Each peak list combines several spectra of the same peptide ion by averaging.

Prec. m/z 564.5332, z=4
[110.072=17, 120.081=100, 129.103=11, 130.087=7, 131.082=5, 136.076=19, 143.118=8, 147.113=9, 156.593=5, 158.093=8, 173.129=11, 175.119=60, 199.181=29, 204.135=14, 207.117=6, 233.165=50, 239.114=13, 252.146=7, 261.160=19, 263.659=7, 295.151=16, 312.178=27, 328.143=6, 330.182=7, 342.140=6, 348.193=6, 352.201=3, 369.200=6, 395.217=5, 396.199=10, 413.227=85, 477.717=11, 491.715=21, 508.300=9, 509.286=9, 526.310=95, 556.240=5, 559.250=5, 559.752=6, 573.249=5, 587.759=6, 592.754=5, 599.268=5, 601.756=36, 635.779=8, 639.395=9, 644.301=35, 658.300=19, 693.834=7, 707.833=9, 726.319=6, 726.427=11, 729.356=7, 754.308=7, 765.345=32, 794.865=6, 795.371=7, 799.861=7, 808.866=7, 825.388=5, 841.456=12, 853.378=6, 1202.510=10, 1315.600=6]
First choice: FLSAPEAVEYGLVDSILTHR with a potassium ion in place of a proton (+37.956 Da); the site is not settled
Chance of being right: 99%
Organism: Escherichia coli
Assignments: {"y1": 175.119, "y2": 312.178, "y2(2+)": 156.593, "y3": 413.227, "y3(2+)": 207.117, "y4": 526.310, "y4(2+)": 263.659, "y5": 639.395, "y6": 726.427, "y7": 841.456, "b2": 261.160, "b3": 348.193, "b11": 1202.510, "b12": 1315.600, "y1-NH3": 158.093, "y2-NH3": 295.151, "y3-H2O": 395.217, "y3-NH3": 396.199, "y4-H2O": 508.300, "y4-NH3": 509.286, "b3-H2O": 330.182, "a2": 233.165, "int TH": 239.114, "int LTH": 352.201, "imm. H": 110.072, "imm. F": 120.081, "imm. Y": 136.076}

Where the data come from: The origin of the sample is Escherichia coli. MS/MS fragmentation: HCD.